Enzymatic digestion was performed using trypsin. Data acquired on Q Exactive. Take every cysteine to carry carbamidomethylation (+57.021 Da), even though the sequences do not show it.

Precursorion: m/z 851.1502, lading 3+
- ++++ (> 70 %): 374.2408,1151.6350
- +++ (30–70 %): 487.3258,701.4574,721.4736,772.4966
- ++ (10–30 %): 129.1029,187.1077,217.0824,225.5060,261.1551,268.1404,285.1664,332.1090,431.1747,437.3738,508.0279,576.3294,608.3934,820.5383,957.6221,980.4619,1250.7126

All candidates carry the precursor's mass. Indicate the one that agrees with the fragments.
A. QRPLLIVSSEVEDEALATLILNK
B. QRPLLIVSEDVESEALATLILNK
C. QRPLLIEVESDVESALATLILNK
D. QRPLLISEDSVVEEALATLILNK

B

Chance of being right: 99%
Fragment matches: 261.16 is y2; 374.24 is y3; 487.33 is y4; 701.46 is y6; 772.50 is y7; 285.17 is b2; 608.39 is b5; 721.47 is b6; 820.54 is b7; 1151.64 is b10; 576.33 is b10++; 1250.71 is b11; 129.10 is y1-H2O; 268.14 is b2-NH3; 187.11 is int VS; 217.08 is int SE; 332.11 is int SED